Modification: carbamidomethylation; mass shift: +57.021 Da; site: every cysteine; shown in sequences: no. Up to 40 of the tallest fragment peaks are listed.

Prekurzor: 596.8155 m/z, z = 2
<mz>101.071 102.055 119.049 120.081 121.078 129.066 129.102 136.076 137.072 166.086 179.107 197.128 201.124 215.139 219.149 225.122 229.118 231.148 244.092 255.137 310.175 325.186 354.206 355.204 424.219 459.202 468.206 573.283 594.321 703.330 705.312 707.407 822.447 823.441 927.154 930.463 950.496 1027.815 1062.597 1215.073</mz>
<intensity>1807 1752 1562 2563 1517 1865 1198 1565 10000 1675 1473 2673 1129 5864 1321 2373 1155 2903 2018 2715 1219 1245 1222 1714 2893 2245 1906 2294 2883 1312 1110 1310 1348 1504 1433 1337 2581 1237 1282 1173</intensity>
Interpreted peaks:
- 102.055: a1
- 129.102: y1-18
- 136.076: Imm-Y
- 215.139: a2
- 225.122: b2-18
- 244.092: int. GAD
- 310.175: y2
- 354.206: y6(2+)
- 424.219: y3
- 468.206: b5-18
- 594.321: y5
- 707.407: y6
- 950.496: y9
Best candidate: ELGADIGINYK 0.99
PTMs: none
Molecular formula: C53H85N13O18
Calculated monoisotopic mass: 1191.6136 Da
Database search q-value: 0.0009
Source protein: Enoyl reductase (ER) domain-containing protein (LOC112289939, A9SWH3)
Location: 182-192
Species: Physcomitrium patens
Stretches of unproven order: E1-L2, G3-D5, G7-I8, Y10-K11

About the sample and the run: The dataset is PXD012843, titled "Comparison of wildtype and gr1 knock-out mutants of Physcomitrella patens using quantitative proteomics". The sample was prepared from Physcomitrium patens. Conditions of this sample: material: protonema; treatment: high light; time: 1 h; mixed genotypes: wild type background (plastid roGFP2 sensor line) and gr1 knockout. Digestion protease: trypsin. Instrument = Q Exactive; fragmentation = HCD.